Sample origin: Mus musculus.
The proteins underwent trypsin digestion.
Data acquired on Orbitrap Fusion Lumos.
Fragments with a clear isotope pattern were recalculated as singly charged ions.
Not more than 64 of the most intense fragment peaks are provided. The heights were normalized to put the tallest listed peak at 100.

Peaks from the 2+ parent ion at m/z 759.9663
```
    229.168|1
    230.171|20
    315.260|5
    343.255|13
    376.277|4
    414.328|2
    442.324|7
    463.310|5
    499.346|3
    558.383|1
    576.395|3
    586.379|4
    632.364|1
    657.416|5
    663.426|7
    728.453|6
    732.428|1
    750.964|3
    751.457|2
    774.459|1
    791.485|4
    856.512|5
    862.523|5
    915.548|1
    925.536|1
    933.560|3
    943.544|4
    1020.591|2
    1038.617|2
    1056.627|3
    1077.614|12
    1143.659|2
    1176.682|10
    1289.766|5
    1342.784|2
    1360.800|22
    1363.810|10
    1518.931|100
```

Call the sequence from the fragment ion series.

Precursor: m/z 759.9663; charge: 2+; neutral mass: 1517.918 Da.

From a start of water plus a proton (19.018), the y ions read from the C-terminal end:
y1 376.277: +357.259 = K(+229.16)
y2 463.310: +87.033 = S
y3 576.395: +113.085 = L/I
y4 663.426: +87.031 = S
y5 791.485: +128.059 = Q
y6 862.523: +71.038 = A
y7 933.560: +71.037 = A
y8 1020.591: +87.031 = S
y9 1077.614: +57.023 = G
y10 1176.682: +99.068 = V
Going from the last y ion to the whole peptide (MH+): 342.24 = L/I with the terminal +229.16

Reading the b ions from the N-terminus, with a proton (1.007) as the start:
b1 343.255: +342.248 = L/I with the terminal +229.16
b2 442.324: +99.069 = V
b3 499.346: +57.022 = G
b4 586.379: +87.033 = S
b5 657.416: +71.037 = A
b6 728.453: +71.037 = A
b7 856.512: +128.059 = Q
b8 943.544: +87.032 = S
b9 1056.627: +113.083 = L/I
b10 1143.659: +87.032 = S
MH+ minus water minus the last b ion: 357.26 = K(+229.16)

So the match is (tmt)-LVGSAAQSLSK(tmt), and its mass works out to 1517.918 Da. These steps cannot tell L from I.

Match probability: 99%
Fragment annotation: whole tag at 230.171, a1 at 315.260, b1 at 343.255, y1 at 376.277, a2 at 414.328, b2 at 442.324, y2 at 463.310, b3 at 499.346, y3-H2O at 558.383, y3 at 576.395, b4 at 586.379, b5 at 657.416, y4 at 663.426, b6 at 728.453, prec-H2O^2 at 750.964, prec-NH3^2 at 751.457, y5-NH3 at 774.459, y5 at 791.485, b7 at 856.512, y6 at 862.523, y7-H2O at 915.548, b8-H2O at 925.536, y7 at 933.560, b8 at 943.544, y8 at 1020.591, b9-H2O at 1038.617, b9 at 1056.627, y9 at 1077.614, b10 at 1143.659, y10 at 1176.682, prec at 1518.931